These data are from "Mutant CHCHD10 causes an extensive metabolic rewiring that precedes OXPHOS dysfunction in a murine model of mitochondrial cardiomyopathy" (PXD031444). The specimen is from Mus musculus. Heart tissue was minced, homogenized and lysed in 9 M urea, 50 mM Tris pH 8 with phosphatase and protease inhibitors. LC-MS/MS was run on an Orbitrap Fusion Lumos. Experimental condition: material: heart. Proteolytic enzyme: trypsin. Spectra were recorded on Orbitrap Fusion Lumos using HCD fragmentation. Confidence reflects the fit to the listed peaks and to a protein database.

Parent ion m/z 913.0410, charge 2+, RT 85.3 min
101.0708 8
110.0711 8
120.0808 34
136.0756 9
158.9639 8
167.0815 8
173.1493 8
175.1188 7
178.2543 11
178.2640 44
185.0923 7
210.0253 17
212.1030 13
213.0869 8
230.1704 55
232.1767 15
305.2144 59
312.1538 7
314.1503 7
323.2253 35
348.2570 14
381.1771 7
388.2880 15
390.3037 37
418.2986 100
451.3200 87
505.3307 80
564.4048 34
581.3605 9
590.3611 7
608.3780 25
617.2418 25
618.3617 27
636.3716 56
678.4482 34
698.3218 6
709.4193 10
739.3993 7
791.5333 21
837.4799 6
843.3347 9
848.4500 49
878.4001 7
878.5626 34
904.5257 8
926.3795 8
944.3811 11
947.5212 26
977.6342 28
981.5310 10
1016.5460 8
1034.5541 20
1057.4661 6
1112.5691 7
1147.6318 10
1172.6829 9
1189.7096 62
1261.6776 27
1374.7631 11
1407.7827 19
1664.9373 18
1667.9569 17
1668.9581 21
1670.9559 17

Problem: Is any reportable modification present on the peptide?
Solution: Yes (a TMTpro tag on the N-terminus and a TMTpro tag on K11).

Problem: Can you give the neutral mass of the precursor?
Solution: Taking the proton mass 1.00728 off the m/z and then multiplying by 2 gives 1824.067 Da.

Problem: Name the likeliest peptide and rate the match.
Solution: [TMTpro]-ISMPDVSLNLK[TMTpro] 99%

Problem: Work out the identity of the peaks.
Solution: internal-PD-CO at 185.0923 | internal-PD at 213.0869 | cleaved tag at 305.2144 | internal-PDV at 312.1538 | a1 at 390.3037 | b1 at 418.2986 | y1 at 451.3200 | b2 at 505.3307 | y2 at 564.4048 | a3 at 608.3780 | b3-H2O at 618.3617 | b3 at 636.3716 | y3 at 678.4482 | y4 at 791.5333 | b5 at 848.4500 | y5 at 878.5626 | prec-NH3^2+ at 904.5257 | b6 at 947.5212 | y6 at 977.6342 | b7-H2O at 1016.5460 | b7 at 1034.5541 | b8 at 1147.6318 | y8-NH3 at 1172.6829 | y8 at 1189.7096 | b9 at 1261.6776 | b10 at 1374.7631 | y10 at 1407.7827

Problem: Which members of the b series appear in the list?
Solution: b1, b2, b3, b5, b6, b7, b8, b9 and b10.

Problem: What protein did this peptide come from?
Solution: AHNAK nucleoprotein (Ahnak, E9Q616), residues 1572 to 1582.

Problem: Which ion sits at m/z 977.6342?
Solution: That's y6 at m/z 977.6342, in other words the last 6 residues (VSLNLK), charge 1+.

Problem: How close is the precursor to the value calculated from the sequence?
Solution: The error is -0.1 ppm, given a calculated m/z of 913.0411.